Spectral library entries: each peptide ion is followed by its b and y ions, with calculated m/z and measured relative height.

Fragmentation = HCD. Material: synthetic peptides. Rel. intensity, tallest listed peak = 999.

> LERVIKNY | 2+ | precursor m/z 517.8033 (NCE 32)
(182.0812, 170) "y1"
(243.1339, 40) "b2"
(296.1241, 200) "y2"
(306.1974, 20) "b5++"
(370.2449, 90) "b6++"
(396.7400, 40) "y6++"
(399.2350, 120) "b3"
(424.2191, 100) "y3"
(427.2664, 629) "b7++"
(461.2613, 20) "y7++"
(498.3035, 150) "b4"
(537.3031, 20) "y4"
(611.3875, 519) "b5"
(636.3715, 10) "y5"
(739.4825, 999) "b6"
(792.4727, 30) "y6"
(853.5254, 80) "b7"
(921.5153, 50) "y7"

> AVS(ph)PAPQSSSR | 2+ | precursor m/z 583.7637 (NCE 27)
(171.1128, 70) "b2"
(331.1668, 320) "y6++"
(338.1112, 400) "b3"
(349.1830, 50) "y3"
(415.2118, 170) "y8++"
(436.2150, 80) "y4"
(498.7109, 170) "y9++"
(506.2010, 120) "b5"
(661.3264, 999) "y6"
(732.3635, 150) "y7"
(829.4163, 579) "y8"
(996.4146, 140) "y9"

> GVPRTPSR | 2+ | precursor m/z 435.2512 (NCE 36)
(157.0972, 288) "b2"
(175.1190, 999) "y1"
(348.1954, 96) "b7++"
(357.2063, 903) "y6++"
(359.2037, 442) "y3"
(406.7405, 38) "y7++"
(410.2510, 115) "b4"
(460.2514, 577) "y4"
(511.2987, 173) "b5"
(695.3835, 211) "b7"
(713.4053, 346) "y6"

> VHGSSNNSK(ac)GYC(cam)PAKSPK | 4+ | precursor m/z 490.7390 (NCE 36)
(147.1128, 150) "y1"
(237.1346, 569) "b2"
(244.1656, 420) "y2"
(294.1561, 130) "b3"
(314.1949, 70) "y6++"
(331.1976, 320) "y3"
(381.1881, 90) "b4"
(393.2060, 20) "y10+++"
(394.2102, 350) "y7++"
(422.2167, 20) "y11+++"
(459.2926, 120) "y4"
(468.2201, 90) "b5"
(475.7419, 60) "y8++"
(504.2526, 450) "y9++"
(530.3297, 130) "y5"
(582.2631, 290) "b6"
(589.3054, 240) "y10++"
(627.3824, 999) "y6"
(632.8214, 90) "y11++"
(696.3060, 140) "b7"
(783.3380, 200) "b8"
(787.4131, 240) "y7"
(950.4764, 50) "y8"
(1007.4979, 190) "y9"

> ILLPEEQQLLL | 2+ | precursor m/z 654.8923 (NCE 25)
(132.1019, 110) "y1"
(227.1754, 539) "b2"
(245.1860, 420) "y2"
(340.2595, 290) "b3"
(358.2700, 20) "y3"
(486.3286, 30) "y4"
(566.3548, 30) "b5"
(614.3872, 20) "y5"
(695.3974, 50) "b6"
(823.4560, 80) "b7"
(951.5146, 999) "b8"
(969.5251, 280) "y8"
(1064.5986, 949) "b9"
(1082.6093, 30) "y9"
(1177.6827, 90) "b10"